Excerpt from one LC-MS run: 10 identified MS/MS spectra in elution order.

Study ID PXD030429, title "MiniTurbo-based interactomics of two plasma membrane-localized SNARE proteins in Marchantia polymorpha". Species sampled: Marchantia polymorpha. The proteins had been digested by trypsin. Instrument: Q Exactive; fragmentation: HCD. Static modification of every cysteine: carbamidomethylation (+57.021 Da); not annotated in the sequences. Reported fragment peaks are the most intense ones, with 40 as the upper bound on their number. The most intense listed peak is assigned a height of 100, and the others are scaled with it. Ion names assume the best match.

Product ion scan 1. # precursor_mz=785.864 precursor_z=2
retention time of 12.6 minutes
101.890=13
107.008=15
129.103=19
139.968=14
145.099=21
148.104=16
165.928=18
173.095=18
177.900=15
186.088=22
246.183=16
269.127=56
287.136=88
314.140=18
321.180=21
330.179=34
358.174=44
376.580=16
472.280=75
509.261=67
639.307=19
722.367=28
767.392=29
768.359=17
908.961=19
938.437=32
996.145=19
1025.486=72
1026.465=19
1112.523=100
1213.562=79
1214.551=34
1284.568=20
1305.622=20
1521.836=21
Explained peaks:
* 321.18 = y3 +SSK
* 509.26 = y5 +ST
* 722.37 = y7 +NV
* 938.44 = y9 +SE
* 1025.49 = y10 +S
* 1112.52 = y11 +S
* 1213.56 = y12 +T
* 1284.57 = y13 +A
* 173.10 = b2 +AT
* 287.14 = b3 +N
* 358.17 = b4 +A
* 129.10 = y1-H2O
* 269.13 = b3-H2O
* 145.10 = a2
* 330.18 = a4
* 186.09 = int NA
Candidate peptides:
1) ATNATSSSENVSTSSK (99%)
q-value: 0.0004
Observed mass: 1569.713 Da

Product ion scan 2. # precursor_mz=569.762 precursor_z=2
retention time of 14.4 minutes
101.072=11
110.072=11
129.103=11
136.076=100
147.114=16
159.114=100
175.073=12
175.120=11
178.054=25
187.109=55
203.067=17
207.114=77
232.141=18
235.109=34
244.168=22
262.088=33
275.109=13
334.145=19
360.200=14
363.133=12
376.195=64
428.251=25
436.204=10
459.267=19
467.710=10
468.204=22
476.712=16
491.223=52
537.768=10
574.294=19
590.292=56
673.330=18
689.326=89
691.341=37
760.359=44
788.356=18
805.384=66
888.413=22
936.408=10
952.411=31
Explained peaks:
* 175.12 = y1 +R
* 232.14 = y2 +G
* 376.20 = y4 +GS
* 491.22 = y5 +D
* 590.29 = y6 +V
* 691.34 = y7 +T
* 805.38 = y8 +N
* 952.41 = y9 +M[+15.9949]
* 476.71 = y9(2+)
* 187.11 = b2 +SV
* 334.15 = b3 +M[+15.9949]
* 673.33 = y7-H2O
* 788.36 = y8-NH3
* 467.71 = y9-H2O(2+)
* 468.20 = y9-NH3(2+)
* 159.11 = a2
* 537.77 = p-CH4SO(2+)
* 262.09 = int M[+15.9949]N
* 363.13 = int M[+15.9949]NT
Candidate peptides:
1) SVM[+15.9949]NTVDGSGR (99%)
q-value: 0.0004
Observed mass: 1137.509 Da

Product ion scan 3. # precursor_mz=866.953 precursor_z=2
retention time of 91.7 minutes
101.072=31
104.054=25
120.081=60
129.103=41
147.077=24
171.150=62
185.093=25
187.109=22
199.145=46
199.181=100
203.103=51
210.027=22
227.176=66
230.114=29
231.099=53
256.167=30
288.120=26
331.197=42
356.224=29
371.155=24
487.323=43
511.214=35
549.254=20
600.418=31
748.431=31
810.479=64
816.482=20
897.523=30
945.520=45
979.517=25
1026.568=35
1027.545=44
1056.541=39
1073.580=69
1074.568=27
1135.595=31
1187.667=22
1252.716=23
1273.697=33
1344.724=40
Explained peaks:
* 487.32 = y4
* 600.42 = y5 +I
* 816.48 = y7 +TD
* 945.52 = y8 +E
* 1073.58 = y9 +Q
* 1273.70 = y11 +SI
* 1344.72 = y12 +A
* 231.10 = b2 +TE
* 288.12 = b3 +G
* 129.10 = y1-H2O
* 1056.54 = y9-NH3
* 371.16 = b4-H2O
* 203.10 = a2
* 230.11 = int GTA
* 101.07 = Q immonium
Candidate peptides:
1) TEGTASIQETDILQVK (99%)
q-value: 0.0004
Source protein: ABC transporter domain-containing protein (AXG93_4031s1360, A0A176WDU5)
Taxon: Marchantia polymorpha
Observed mass: 1731.891 Da

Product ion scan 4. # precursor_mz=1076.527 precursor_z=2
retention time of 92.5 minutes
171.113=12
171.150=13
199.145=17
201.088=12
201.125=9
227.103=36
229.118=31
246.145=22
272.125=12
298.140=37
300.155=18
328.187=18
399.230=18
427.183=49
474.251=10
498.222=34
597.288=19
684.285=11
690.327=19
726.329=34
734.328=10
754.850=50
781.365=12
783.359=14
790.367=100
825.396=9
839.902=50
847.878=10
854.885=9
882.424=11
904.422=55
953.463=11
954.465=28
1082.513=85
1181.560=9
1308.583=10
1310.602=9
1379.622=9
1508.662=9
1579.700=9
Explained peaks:
* 246.15 = y3 +VGA
* 474.25 = y5 +EV
* 399.23 = b3 +IER
* 882.42 = b8
* 953.46 = b9 +A
* 1082.51 = b10 +E
* 1308.58 = b12 +PE
* 1379.62 = b13 +A
* 690.33 = b13(2+)
* 1508.66 = b14 +E
* 754.85 = b14(2+)
* 1579.70 = b15 +A
* 790.37 = b15(2+)
* 839.90 = b16(2+) +V
* 904.42 = b17(2+) +E
* 1181.56 = y12-H2O
* 781.37 = b15-H2O(2+)
* 171.11 = int AV
* 171.15 = int VV-CO
* 199.15 = int VV
* 227.10 = int EP
* 229.12 = int VE
* 298.14 = int AEP
* 300.16 = int EAV
* 328.19 = int VEV
* 597.29 = int PEAEAV
Candidate peptides:
1) IERPVGDDAEPEAEAVEVVGA (99%)
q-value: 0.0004
Source protein: Small ribosomal subunit protein eS1 (Mp_6g02810, A0AAF6BMW7)
Taxon: Marchantia polymorpha
Observed mass: 2151.039 Da

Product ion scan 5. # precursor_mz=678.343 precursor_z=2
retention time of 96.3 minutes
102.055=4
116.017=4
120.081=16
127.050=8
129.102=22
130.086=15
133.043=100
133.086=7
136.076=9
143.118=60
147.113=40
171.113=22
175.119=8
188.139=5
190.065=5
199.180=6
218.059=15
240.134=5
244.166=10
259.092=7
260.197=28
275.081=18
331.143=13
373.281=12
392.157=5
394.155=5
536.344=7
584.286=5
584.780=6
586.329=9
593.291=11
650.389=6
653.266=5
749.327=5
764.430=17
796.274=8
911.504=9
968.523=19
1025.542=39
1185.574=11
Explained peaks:
* 147.11 = y1 +K
* 260.20 = y2 +I
* 373.28 = y3 +I
* 536.34 = y4 +Y
* 650.39 = y5 +N
* 764.43 = y6 +N
* 911.50 = y7 +F
* 968.52 = y8 +G
* 1025.54 = y9 +G
* 1185.57 = y10 +C
* 593.29 = y10(2+)
* 171.11 = b2 +GL
* 331.14 = b3 +C
* 129.10 = y1-H2O
* 130.09 = y1-NH3
* 584.78 = y10-NH3(2+)
* 143.12 = a2
* 190.07 = int CG-CO
* 218.06 = int CG
* 275.08 = int CGG
* 392.16 = int NNY
* 120.08 = F immonium
* 133.04 = C(cam) immonium
* 136.08 = Y immonium
Candidate peptides:
1) GLCGGFNNYIIK (99%)
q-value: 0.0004
Observed mass: 1354.671 Da

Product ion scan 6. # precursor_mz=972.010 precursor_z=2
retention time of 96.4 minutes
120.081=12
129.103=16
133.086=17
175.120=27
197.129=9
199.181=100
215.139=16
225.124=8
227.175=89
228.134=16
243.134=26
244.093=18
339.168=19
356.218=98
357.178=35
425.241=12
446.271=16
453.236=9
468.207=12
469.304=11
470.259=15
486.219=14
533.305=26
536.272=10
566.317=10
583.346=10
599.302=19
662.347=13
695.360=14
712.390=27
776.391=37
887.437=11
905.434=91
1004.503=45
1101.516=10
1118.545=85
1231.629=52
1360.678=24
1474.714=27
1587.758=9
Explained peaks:
* 175.12 = y1 +R
* 446.27 = y4 +GTL
* 533.31 = y5 +S
* 662.35 = y6 +E
* 776.39 = y7 +N
* 905.43 = y8 +E
* 1004.50 = y9 +V
* 1118.55 = y10 +N
* 1231.63 = y11 +L
* 1360.68 = y12 +E
* 1474.71 = y13 +N
* 227.18 = b2 +II
* 356.22 = b3 +E
* 469.30 = b4 +L
* 583.35 = b5 +N
* 712.39 = b6 +E
* 1101.52 = y10-NH3
* 566.32 = b5-NH3
* 695.36 = b6-NH3
* 199.18 = a2
* 197.13 = int TL-H2O
* 215.14 = int TL
* 225.12 = int IE-H2O
* 228.13 = int LN
* 243.13 = int IE
* 244.09 = int NE
* 339.17 = int ELN-H2O
* 357.18 = int ELN
* 470.26 = int IELN
* 486.22 = int ELNE
Candidate peptides:
1) IIELNELNVENESGTLR (99%)
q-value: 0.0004
Source protein: Protein kinase domain-containing protein (Mp_7g16360, A0AAF6C0B8)
Taxon: Marchantia polymorpha
Observed mass: 1942.005 Da

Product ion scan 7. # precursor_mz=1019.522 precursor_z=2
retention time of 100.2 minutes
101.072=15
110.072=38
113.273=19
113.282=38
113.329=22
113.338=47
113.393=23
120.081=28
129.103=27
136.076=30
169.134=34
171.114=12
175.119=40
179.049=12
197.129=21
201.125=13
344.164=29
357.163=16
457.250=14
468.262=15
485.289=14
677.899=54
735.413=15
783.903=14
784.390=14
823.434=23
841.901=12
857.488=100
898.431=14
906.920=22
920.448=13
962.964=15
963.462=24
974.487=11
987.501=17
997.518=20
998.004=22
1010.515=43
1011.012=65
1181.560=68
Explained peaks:
* 175.12 = y1 +R
* 485.29 = y5
* 857.49 = y9
* 677.90 = y13(2+)
* 735.41 = y14(2+) +D
* 1181.56 = b11
* 468.26 = y5-NH3
* 1010.52 = p-H2O(2+)
* 1011.01 = p-NH3(2+)
* 201.13 = int SL
* 110.07 = H immonium
Candidate peptides:
1) GGHTSEDRLLDSLTAPGGVR (90%)
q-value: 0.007
Source protein: VHS domain-containing protein (AXG93_3005s1230, A0A176WLE0)
Taxon: Marchantia polymorpha
Observed mass: 2037.029 Da

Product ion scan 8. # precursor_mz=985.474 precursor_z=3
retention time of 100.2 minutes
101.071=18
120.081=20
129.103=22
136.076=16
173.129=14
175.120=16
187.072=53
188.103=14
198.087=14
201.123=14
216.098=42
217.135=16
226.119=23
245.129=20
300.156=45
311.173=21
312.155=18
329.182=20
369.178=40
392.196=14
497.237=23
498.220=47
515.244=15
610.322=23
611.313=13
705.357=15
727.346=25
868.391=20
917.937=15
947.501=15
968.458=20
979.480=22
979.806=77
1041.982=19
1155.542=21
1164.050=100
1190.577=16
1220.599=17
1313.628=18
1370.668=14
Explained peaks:
* 705.36 = y7
* 947.50 = y10 +GGK
* 868.39 = y18(2+)
* 917.94 = y19(2+) +V
* 968.46 = y20(2+) +T
* 1041.98 = y21(2+) +F
* 1164.05 = y23(2+) +PF
* 1220.60 = y24(2+) +L
* 1313.63 = y26(2+) +GE
* 216.10 = b2 +QS
* 329.18 = b3 +L
* 515.24 = b5 +GE
* 129.10 = y1-H2O
* 1155.54 = y23-NH3(2+)
* 198.09 = b2-H2O
* 311.17 = b3-H2O
* 312.16 = b3-NH3
* 369.18 = b4-NH3
* 497.24 = b5-H2O
* 498.22 = b5-NH3
* 610.32 = b6-H2O
* 611.31 = b6-NH3
* 101.07 = a1
* 188.10 = a2
* 979.48 = p-H2O(3+)
* 979.81 = p-NH3(3+)
* 173.13 = int SL-CO
* 187.07 = int GE
* 201.12 = int SL
* 217.14 = int PF-CO
* 245.13 = int PF
* 300.16 = int LGE
* 392.20 = int PFF
* 120.08 = F immonium
Candidate peptides:
1) QSLGELPFFTVADEGTEGEGGKAGNQSTK (90%)
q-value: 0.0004
Source protein: Coatomer subunit beta (AXG93_369s1130, A0A176VSJ2)
Taxon: Marchantia polymorpha
Observed mass: 2953.400 Da

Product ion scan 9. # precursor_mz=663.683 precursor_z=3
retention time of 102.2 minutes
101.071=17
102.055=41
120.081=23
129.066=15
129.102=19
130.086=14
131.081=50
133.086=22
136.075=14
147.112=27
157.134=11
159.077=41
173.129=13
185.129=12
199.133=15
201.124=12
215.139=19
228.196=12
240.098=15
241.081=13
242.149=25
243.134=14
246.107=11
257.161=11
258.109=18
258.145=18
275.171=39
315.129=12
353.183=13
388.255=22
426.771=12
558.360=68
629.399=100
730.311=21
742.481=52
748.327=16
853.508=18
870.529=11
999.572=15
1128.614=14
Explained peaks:
* 147.11 = y1 +K
* 275.17 = y2 +Q
* 388.26 = y3 +I
* 558.36 = y5 +GL
* 629.40 = y6 +A
* 742.48 = y7 +L
* 870.53 = y8 +Q
* 999.57 = y9 +E
* 1128.61 = y10 +E
* 159.08 = b2 +SA
* 246.11 = b3 +S
* 748.33 = b8
* 129.10 = y1-H2O
* 130.09 = y1-NH3
* 257.16 = y2-H2O
* 258.15 = y2-NH3
* 853.51 = y8-NH3
* 315.13 = b4-H2O
* 730.31 = b8-H2O
* 131.08 = a2
* 129.07 = int AG
* 157.13 = int AL-CO
* 173.13 = int SL-CO
* 185.13 = int AL
* 201.12 = int SL
* 215.14 = int LE-CO
* 240.10 = int EQ-H2O
* 242.15 = int QL
* 243.13 = int LE
* 258.11 = int EQ
* 101.07 = Q immonium
* 102.06 = E immonium
Candidate peptides:
1) SASSLCAALEEQLAGLIQK (99%)
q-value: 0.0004
Observed mass: 1988.027 Da

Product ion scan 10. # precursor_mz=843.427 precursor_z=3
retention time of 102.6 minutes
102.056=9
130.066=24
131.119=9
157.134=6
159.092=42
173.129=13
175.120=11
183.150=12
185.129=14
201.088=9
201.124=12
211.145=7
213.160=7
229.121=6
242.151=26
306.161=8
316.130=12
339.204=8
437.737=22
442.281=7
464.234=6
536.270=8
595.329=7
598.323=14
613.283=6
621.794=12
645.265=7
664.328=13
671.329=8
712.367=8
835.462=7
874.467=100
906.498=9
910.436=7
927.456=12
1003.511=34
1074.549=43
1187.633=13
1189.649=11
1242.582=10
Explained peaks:
* 175.12 = y1 +R
* 306.16 = y2 +M
* 536.27 = y4 +MV
* 664.33 = y5 +Q
* 874.47 = y7 +PI
* 437.74 = y7(2+)
* 1003.51 = y8 +E
* 1074.55 = y9 +A
* 1187.63 = y10 +L
* 242.15 = b2 +LQ
* 598.32 = b5 +QDL
* 712.37 = b6 +N
* 927.46 = b8 +NT
* 1242.58 = b10 +WE
* 910.44 = b8-NH3
* 157.13 = int LA-CO
* 183.15 = int PI-CO
* 185.13 = int LA
* 201.09 = int AE
* 201.12 = int DL-CO
* 211.15 = int PI
* 213.16 = int VL
* 229.12 = int DL
* 316.13 = int WE
* 339.20 = int PIQ
* 102.06 = E immonium
* 159.09 = W immonium
Candidate peptides:
1) LQQDLNNTWEVLAEPIQMVMR (99%)
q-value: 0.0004
Source protein: Adenylosuccinate lyase (AXG93_2752s1670, A0A176VV32)
Taxon: Marchantia polymorpha
Observed mass: 2527.259 Da